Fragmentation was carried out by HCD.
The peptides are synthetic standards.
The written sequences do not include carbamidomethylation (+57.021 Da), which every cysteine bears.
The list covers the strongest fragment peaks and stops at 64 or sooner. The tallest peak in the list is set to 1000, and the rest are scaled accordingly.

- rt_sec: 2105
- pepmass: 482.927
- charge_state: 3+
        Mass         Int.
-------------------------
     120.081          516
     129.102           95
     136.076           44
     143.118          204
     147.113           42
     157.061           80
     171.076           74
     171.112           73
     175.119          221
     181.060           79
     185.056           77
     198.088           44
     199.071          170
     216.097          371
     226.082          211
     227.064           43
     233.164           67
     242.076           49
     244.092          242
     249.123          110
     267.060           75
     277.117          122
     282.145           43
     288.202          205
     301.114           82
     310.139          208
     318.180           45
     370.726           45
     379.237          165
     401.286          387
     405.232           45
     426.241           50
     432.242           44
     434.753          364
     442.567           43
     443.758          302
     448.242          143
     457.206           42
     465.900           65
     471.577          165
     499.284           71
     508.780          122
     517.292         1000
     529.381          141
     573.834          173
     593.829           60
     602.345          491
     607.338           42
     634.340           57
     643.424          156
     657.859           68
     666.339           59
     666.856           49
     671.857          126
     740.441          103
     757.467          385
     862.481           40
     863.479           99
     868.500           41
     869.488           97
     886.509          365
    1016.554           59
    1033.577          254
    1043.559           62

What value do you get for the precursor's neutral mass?
The neutral mass is 1445.759 Da, from (m/z − 1.00728) × 3.

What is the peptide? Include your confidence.
NEGLFENNKLLR
Conf.: almost certain, 99%

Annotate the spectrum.
175.119 -> y(1)+, 288.202 -> y(2)+, 401.286 -> y(3)+, 529.381 -> y(4)+, 643.424 -> y(5)+, 757.467 -> y(6)+, 379.237 -> y(6)++, 886.509 -> y(7)+, 443.758 -> y(7)++, 1033.577 -> y(8)+, 517.292 -> y(8)++, 573.834 -> y(9)++, 602.345 -> y(10)++, 244.092 -> b(2)+, 301.114 -> b(3)+, 740.441 -> y(6)-NH3+, 370.726 -> y(6)-NH3++, 868.500 -> y(7)-H2O+, 869.488 -> y(7)-NH3+, 434.753 -> y(7)-H2O++, 1016.554 -> y(8)-NH3+, 508.780 -> y(8)-NH3++, 593.829 -> y(10)-NH3++, 657.859 -> y(11)-H2O++, 226.082 -> b(2)-H2O+, 227.064 -> b(2)-NH3+, 216.097 -> a(2)+, 143.118 -> internal GL-CO, 171.112 -> internal GL, 249.123 -> internal FE-CO, 277.117 -> internal FE, 318.180 -> internal GLF, 120.081 -> imm F

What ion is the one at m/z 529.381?
The signal at m/z 529.381 is annotated y(4)+: the last 4 residues (KLLR), charge 1+.

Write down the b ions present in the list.
b2 and b3.